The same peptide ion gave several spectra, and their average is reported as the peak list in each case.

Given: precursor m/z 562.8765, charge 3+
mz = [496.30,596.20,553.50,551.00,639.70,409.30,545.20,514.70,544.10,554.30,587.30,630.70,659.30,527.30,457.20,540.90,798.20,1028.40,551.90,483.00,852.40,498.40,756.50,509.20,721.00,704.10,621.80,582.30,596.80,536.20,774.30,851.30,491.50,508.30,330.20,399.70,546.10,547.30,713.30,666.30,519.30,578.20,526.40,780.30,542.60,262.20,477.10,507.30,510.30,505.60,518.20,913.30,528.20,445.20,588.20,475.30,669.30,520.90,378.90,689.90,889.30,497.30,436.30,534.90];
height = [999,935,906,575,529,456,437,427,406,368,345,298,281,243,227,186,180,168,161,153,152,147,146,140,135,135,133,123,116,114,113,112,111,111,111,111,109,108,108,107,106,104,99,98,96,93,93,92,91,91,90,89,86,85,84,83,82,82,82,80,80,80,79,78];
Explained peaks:
  262.20 y2 +SR
  409.30 y3 +F
  496.30 y4 +S
  659.30 y5 +Y
  330.20 y5++
  774.30 y6 +D
  445.20 y7++ +D
  669.30 b6
  399.70 b7++ +E
  913.30 b8 +D
  457.20 b8++
  1028.40 b9 +D
  514.70 b9++
  596.20 b10++ +Y
  639.70 b11++ +S
  713.30 b12++ +F
  436.30 y7-H2O++
  536.20 b5-H2O
  780.30 b7-H2O
  587.30 b10-H2O++
  497.30 y4 isotope
Peptide call: AHDDDDEDDYSFSR
Est. probability: 99%
Mods: none | Calculated monoisotopic mass: 1685.6078 Da | Explained intensity: 43% | Residues the ladder does not order: A1-D6, S13-R14

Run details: Taxonomy: Schizosaccharomyces pombe. The spectra were recorded with CID fragmentation. Low-resolution MS/MS; allow 0.5 m/z on fragment masses.